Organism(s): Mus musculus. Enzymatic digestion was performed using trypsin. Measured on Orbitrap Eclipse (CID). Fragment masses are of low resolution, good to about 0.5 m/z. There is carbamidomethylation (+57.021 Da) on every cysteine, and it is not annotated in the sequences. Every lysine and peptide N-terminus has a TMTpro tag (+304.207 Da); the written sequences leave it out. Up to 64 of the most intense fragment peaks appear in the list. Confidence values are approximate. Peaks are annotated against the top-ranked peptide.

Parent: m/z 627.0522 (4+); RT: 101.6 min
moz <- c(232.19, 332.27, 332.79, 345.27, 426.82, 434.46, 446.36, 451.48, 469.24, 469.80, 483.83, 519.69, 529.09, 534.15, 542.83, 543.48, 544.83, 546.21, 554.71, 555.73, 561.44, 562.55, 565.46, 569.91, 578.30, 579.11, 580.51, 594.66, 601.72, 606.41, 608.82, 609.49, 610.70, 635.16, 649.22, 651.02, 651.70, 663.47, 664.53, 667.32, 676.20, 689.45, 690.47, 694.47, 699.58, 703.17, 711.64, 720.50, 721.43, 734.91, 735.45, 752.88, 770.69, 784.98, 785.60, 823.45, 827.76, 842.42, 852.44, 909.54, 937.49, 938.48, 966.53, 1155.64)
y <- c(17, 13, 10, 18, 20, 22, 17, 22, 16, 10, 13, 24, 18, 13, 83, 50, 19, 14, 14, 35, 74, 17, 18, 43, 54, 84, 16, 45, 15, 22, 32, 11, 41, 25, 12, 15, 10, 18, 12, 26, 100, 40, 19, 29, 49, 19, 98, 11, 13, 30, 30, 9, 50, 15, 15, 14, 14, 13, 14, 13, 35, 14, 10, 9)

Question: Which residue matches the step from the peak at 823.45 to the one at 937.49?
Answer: The step is 114.04; asparagine (N) has residue mass 114.04 and matches it.

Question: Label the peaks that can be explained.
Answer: y12^2+ (676.20); y13^2+ (711.64); y5 (561.44); b11^2+ (770.69); b9^2+ (699.58); y6 (689.45); b5 (937.49); b10^2+ (734.91); b3 (694.47); y9^2+ (519.69); b1 (434.46); y7^2+ (426.82); y6 isotope (690.47); y3 or y6^2+ (345.27); b2 (565.46); y2 (232.19); y4 (446.36); y5 isotope (562.55); y14^2+ (784.98); b12^2+ (827.76); y7 (852.44); b5 isotope (938.48); b4 (823.45); y8^2+ (483.83); y8 (966.53); b7 (1155.64)

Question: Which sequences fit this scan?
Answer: EMEENFALEAANYQDTIGR
P(correct): 0.99
Runners-up: n/a

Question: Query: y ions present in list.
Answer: y2, y4, y5, y6, y7, y8, y9, y12, y13 and y14.

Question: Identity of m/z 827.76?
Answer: The peak at m/z 827.76 comes from b12^2+, that is, the first 12 residues (EMEENFALEAAN), charge 2+.

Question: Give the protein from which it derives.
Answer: Vimentin (Vim, P20152), residues 346 to 364.